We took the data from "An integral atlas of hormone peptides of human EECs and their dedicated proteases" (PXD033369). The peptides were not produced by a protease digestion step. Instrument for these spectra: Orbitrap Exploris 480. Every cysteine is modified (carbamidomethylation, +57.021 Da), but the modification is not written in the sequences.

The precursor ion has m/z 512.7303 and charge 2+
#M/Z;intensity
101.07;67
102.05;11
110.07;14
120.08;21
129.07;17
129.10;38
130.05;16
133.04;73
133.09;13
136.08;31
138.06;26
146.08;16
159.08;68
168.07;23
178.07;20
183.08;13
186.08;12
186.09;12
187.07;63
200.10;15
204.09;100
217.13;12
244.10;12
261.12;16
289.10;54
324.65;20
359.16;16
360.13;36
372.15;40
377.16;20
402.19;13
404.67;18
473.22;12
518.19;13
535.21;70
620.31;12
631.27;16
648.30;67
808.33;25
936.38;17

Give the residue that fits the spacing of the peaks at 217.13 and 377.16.
Difference 160.03, in line with cysteine (C) with carbamidomethylation (residue mass 160.03).

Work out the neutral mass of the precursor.
It comes to 1023.446 Da, via (m/z − 1.00728) × 2.

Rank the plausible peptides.
DAGQYLCQA-[Amidated] [confident, 99%]

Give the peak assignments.
101.07 -> immonium Q; 129.07 -> AG internal; 133.04 -> immonium C(cam); 136.08 -> immonium Y; 159.08 -> a2; 186.09 -> GQ internal; 187.07 -> b2; 200.10 -> y2-NH3; 217.13 -> y2; 244.10 -> b3; 289.10 -> CQ internal; 360.13 -> y3-NH3; 372.15 -> b4; 377.16 -> y3; 473.22 -> y4-NH3; 518.19 -> b5-NH3; 535.21 -> b5; 620.31 -> a6; 631.27 -> b6-NH3; 648.30 -> b6; 808.33 -> b7; 936.38 -> b8

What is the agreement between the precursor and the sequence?
The calculated m/z comes out at 512.7295, for an error of +1.6 ppm.

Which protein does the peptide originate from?
Polymeric immunoglobulin receptor (PIGR, P01833), residues 214 to 222.